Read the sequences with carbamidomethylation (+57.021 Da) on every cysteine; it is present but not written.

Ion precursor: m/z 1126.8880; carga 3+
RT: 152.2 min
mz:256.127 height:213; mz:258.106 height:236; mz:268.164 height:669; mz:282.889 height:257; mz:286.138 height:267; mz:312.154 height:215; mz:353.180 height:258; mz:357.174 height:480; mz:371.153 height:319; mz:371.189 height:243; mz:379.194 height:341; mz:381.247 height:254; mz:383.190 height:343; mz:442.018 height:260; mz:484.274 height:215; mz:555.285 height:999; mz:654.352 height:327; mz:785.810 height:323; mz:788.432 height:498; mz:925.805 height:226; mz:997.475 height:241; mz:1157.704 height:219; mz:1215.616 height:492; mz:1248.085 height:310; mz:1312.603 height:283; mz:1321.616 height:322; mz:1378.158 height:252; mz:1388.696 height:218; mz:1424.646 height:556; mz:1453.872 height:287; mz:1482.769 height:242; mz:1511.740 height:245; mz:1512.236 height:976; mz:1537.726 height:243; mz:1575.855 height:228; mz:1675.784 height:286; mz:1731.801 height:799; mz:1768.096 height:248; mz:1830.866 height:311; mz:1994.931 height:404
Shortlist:
1) VQEPVALFSDWLYVGHIDEFMTFVPAPDR (good, 90%)
Mods: none; Monoisotopic mass: 3377.6431 Da; Precursor mass error: -0.3 ppm; Matched intensity: 45%; Organism: Sparus aurata; Residues the ladder does not order: V1-E3, P4-A6, S9-L12, G15-H16, D18-F23, P25-R29
Matched peaks: 268.164 -> int(PVA), 357.174 -> b3, 381.247 -> int(PVAL), 555.285 -> y5, 654.352 -> y6, 997.475 -> y17^2, 1248.085 -> y21^2, 1312.603 -> y22-H2O^2, 1321.616 -> y22^2, 1378.158 -> y23^2, 1424.646 -> y12, 1511.740 -> y26^2, 1537.726 -> y13, 1731.801 -> y15, 1830.866 -> y16

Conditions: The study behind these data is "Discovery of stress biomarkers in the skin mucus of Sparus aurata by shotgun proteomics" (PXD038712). The sample derives from Sparus aurata. Sample details: material: skin mucus; treatment: hypoxia. Digested with trypsin. The experiment used Q Exactive as its mass spectrometer.